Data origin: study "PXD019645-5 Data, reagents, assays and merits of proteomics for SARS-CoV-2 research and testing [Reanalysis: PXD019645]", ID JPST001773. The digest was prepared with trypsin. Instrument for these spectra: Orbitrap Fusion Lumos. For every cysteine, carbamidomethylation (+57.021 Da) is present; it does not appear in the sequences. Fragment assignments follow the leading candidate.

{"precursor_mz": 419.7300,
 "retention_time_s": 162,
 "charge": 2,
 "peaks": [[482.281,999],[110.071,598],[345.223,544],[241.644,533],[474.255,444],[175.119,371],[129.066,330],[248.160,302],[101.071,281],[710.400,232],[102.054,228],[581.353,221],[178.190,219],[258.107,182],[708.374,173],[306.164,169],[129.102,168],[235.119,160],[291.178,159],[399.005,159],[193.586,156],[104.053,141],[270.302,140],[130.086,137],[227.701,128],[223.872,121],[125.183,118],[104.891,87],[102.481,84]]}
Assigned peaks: 175.119 (y1) | 345.223 (y3) | 482.281 (y4) | 241.644 (y4 2+) | 581.353 (y5) | 291.178 (y5 2+) | 710.400 (y6) | 129.066 (b2) | 258.107 (b3) | 101.071 (a2) | 102.054 (imm E) | 110.071 (imm H)
Match: GAEVHAVR (98%)
Modifications: none
Chemical formula: C35H59N13O11
Mass error: -0.3 ppm
Intensity explained: 62%
Bonds covered: 5 of 7
Precursor neutral mass: 837.445 Da
Residues the ladder does not order: G1-A2, A6-V7